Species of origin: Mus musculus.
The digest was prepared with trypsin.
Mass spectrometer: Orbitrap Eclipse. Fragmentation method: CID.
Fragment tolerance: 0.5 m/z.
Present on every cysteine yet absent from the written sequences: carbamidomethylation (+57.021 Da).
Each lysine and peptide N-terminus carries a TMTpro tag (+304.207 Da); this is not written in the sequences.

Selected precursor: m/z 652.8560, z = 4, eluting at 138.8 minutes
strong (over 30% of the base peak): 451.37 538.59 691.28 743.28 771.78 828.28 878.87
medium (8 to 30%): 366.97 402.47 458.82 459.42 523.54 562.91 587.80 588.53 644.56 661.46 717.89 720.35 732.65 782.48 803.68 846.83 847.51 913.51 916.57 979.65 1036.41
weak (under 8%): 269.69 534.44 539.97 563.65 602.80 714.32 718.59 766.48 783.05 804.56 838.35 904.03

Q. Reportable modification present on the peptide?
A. Nope.

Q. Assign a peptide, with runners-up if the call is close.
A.
1. IDAQAIEEFYGLTSDISK 99%

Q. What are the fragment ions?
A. 451.37 is y1; 538.59 is y2; 766.48 is y4; 534.44 is y7++; 644.56 is y9++; 717.89 is y10++; 782.48 is y11++; 732.65 is b4; 366.97 is b4++; 803.68 is b5; 402.47 is b5++; 916.57 is b6; 523.54 is b7++; 661.46 is b9++; 743.28 is b10++; 771.78 is b11++; 828.28 is b12++; 878.87 is b13++; 979.65 is b15++; 1036.41 is b16++; 838.35 is y12-H2O++; 804.56 is b5 13C

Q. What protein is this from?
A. Ubiquitin carboxyl-terminal hydrolase 12 (Usp12, Q9D9M2), residues 339 to 356; it is shared, with other genes numbering 1.

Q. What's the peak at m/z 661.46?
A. m/z: 661.46 | Ion: b9++ | Description: the first 9 residues (IDAQAIEEF), charge 2+

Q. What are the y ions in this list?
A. y1, y2, y4, y7, y9, y10 and y11.

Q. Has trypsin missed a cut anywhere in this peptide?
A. No missed sites.